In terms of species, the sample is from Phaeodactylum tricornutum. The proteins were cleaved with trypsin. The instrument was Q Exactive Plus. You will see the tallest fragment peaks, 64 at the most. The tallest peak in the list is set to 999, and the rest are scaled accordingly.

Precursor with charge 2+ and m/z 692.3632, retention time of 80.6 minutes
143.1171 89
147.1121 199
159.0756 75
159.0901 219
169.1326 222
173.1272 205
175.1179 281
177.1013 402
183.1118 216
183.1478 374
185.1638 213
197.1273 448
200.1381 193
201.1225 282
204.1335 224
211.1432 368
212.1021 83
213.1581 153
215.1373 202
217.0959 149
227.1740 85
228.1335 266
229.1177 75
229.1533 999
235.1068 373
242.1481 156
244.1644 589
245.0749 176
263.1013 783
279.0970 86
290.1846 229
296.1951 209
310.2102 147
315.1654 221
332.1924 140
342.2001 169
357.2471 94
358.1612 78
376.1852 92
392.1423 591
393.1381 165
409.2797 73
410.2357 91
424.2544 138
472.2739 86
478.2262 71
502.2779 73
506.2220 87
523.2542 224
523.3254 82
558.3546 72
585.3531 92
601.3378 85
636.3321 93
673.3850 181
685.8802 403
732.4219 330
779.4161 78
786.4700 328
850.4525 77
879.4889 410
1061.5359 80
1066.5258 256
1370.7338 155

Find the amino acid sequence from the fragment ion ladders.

Precursor m/z 692.3632, charge 2+, neutral mass 1382.712 Da.

The y series goes from the C-terminus, and its starting value is water plus a proton (19.018):
y1 147.1121: +128.0943 = K
y2 244.1644: +97.0523 = P
y3 357.2471: +113.0827 = L/I
y4 472.2739: +115.0268 = D
y5 585.3531: +113.0792 = L/I
y6 732.4219: +147.0688 = F
y7 879.4889: +147.0670 = F
End of the y ladder to MH+: 504.23 = a stretch of undetermined residues

b series read N-terminus first; origin at a proton (1.007):
b2 263.1013: +262.0940 = possibly D + F, or M + M (order not shown)
b3 392.1423: +129.0410 = E

Joining the ladders at b 392.1423 and y 879.4889: 113.10 = L/I

From these steps alone: (262.0940 Da)ELFFLDLPK. Leu and Ile weigh the same, so both are written L.

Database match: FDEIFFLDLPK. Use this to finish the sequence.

FD weighs 262.095, for the gap of 262.0940.
Whole peptide: calculated 1382.712 Da, measured 1382.712.

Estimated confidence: near certain, 99%
What each peak is:
b2 263.10
b3 392.14
y2 244.16
y7 879.49
a2 235.11
y6 732.42
int. FFLD 523.25
y1 147.11
int. LDL 342.20
y3 357.25
int. FLD 376.19
y5 585.35
y4 472.27
int. DEI 358.16